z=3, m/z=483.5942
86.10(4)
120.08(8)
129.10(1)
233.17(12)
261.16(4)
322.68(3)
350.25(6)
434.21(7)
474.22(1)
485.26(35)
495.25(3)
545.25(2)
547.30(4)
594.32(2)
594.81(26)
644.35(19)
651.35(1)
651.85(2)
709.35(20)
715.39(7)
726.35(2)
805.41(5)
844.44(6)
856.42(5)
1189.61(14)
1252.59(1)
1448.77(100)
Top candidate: FITDKEAPLMQR
Match probability: 90%
Calculated monoisotopic mass: 1447.7493 Da | Intensity explained: 35% | Stretches of unproven order: T3-K5, M10-R12
Labelled peaks:
ion	m/z
immonium L/I	86.10
immonium F	120.08
a2	233.17
b2	261.16
y5++	322.68
y3	434.21
TDKE internal	474.22
y4	547.30
y10++	594.81
y5	644.35
y11++	651.35
y6	715.39
b7	805.41
y7	844.44

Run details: The sample was obtained from Pseudomonas fluorescens. Pseudomonas fluorescens isolates from an apple packhouse that inhibit Listeria on solid media were profiled by whole-cell lysate proteomics to compare secretion system proteins, especially the type VI secretion system, among strains. Four strains were analysed. Proteins were cut into peptides with trypsin. Spectra were acquired on TripleTOF 6600.